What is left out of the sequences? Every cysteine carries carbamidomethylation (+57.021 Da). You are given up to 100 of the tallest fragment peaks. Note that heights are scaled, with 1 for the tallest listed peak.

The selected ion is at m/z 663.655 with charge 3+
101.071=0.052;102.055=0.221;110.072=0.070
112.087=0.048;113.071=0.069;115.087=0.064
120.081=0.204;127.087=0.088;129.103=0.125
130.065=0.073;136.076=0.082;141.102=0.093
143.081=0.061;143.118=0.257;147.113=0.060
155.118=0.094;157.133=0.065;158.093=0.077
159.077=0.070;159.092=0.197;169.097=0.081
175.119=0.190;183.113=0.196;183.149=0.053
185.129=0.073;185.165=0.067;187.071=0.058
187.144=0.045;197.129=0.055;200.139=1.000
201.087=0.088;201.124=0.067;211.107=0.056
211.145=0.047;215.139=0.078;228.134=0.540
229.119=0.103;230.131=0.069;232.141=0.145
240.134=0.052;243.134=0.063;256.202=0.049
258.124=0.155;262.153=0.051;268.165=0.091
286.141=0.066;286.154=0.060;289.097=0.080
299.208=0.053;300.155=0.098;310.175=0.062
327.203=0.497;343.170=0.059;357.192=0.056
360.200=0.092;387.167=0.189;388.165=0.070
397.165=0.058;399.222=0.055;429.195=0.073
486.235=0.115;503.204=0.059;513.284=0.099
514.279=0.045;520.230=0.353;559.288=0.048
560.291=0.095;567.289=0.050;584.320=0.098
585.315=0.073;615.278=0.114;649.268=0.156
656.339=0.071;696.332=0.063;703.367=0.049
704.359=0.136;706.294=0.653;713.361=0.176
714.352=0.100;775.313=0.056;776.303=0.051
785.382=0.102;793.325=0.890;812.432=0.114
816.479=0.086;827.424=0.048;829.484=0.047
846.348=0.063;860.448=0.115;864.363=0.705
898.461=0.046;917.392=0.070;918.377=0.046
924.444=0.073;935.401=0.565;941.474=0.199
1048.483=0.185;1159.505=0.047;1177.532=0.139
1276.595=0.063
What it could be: {"NLVWAEVEIAASGECQGR": "confident, 99%"}
Mods: only the fixed ones
Molecular formula: C84H133N25O29S
Monoisotopic mass: 1987.9422 Da
Share of listed intensity explained: 75%
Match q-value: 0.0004
Protein: Uncharacterized protein (A1356_18860, A0A291IH25)
Residues: 148-165
Measured neutral mass: 1987.943 Da
Residues whose order the peaks leave open: N1-L2
Labelled peaks: 175.119 -> y1 +R | 232.141 -> y2 +G | 360.200 -> y3 +Q | 520.230 -> y4 +C | 649.268 -> y5 +E | 706.294 -> y6 +G | 793.325 -> y7 +S | 397.165 -> y7^2 | 864.363 -> y8 +A | 935.401 -> y9 +A | 1048.483 -> y10 +I | 1177.532 -> y11 +E | 1276.595 -> y12 +V | 228.134 -> b2 +NL | 327.203 -> b3 +V | 513.284 -> b4 +W | 584.320 -> b5 +A | 713.361 -> b6 +E | 812.432 -> b7 +V | 941.474 -> b8 +E | 158.093 -> y1-17 | 343.170 -> y3-17 | 503.204 -> y4-17 | 775.313 -> y7-18 | 776.303 -> y7-17 | 388.165 -> y7-18^2 | 846.348 -> y8-18 | 917.392 -> y9-18 | 918.377 -> y9-17 | 211.107 -> b2-17 | 310.175 -> b3-17 | 567.289 -> b5-17 | 696.332 -> b6-17 | 924.444 -> b8-17 | 200.139 -> a2 | 299.208 -> a3 | 115.087 -> int. AA-28 | 143.081 -> int. AA | 157.133 -> int. IA-28 | 159.077 -> int. AS | 185.129 -> int. IA | 187.071 -> int. GE | 201.087 -> int. AE | 201.124 -> int. EV-28 | 215.139 -> int. EI-28 | 229.119 -> int. EV | 230.131 -> int. WA-28 | 243.134 -> int. EI | 258.124 -> int. WA | 286.154 -> int. VW | 289.097 -> int. CQ | 300.155 -> int. AEV | 357.192 -> int. VWA | 387.167 -> int. WAE | 429.195 -> int. AEVE | 486.235 -> int. VWAE | 101.071 -> imm. Q | 102.055 -> imm. E | 112.087 -> imm. R-17 | 159.092 -> imm. W

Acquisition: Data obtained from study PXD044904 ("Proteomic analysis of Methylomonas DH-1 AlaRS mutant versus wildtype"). Sample origin: Methylomonas sp. Experimental condition: strain: DH-1; material: cells; medium: nitrate mineral salts medium with 20% methane. The sample was digested using trypsin. Instrument = Q Exactive Plus; fragmentation = HCD.